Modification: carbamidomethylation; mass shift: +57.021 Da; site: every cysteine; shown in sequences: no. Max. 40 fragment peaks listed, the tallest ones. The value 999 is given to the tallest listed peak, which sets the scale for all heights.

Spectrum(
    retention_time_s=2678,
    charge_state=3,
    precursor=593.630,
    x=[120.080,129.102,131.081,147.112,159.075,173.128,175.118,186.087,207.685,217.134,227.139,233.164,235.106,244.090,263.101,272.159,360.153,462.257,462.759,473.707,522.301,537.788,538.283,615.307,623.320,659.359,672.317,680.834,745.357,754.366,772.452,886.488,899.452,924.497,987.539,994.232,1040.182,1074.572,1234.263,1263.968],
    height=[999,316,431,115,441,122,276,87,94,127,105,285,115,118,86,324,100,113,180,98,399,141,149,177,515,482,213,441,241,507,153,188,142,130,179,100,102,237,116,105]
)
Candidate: SAIFDGNSTNLHSFLR
Estimated probability: 0.99
Formula: C78H119N23O25
Calculated monoisotopic mass: 1777.8747 Da
Explained intensity: 70%
Backbone bonds with an ion: 11 of 15
From protein: ORC_WH_C domain-containing protein (orc-3, Q95Y69)
Protein's organism: Caenorhabditis elegans
Observed mass: 1777.868 Da
Order taken from the database: S1-A2, G6-N7, S13-L15
Fragment annotation:
ion	m/z
imm. F	120.080
a2	131.081
b2	159.075
y1	175.118
internal SF	235.106
internal FD	263.101
b3	272.159
internal GNST	360.153
y4	522.301
y9^2	537.788
y11^2	623.320
y5	659.359
y12-NH3^2	672.317
y12^2	680.834
y13-H2O^2	745.357
y13^2	754.366
y6	772.452
y7	886.488
y8	987.539
y9	1074.572

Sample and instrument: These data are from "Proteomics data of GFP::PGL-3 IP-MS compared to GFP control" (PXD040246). The material is from Caenorhabditis elegans. Recorded for this sample: material: embryos; treatment: heat stress (26 °C); extract: GFP-Trap immunoprecipitation. Enzyme used for proteolysis: trypsin. For these measurements the instrument was Orbitrap Exploris 480 and fragmentation was done by HCD.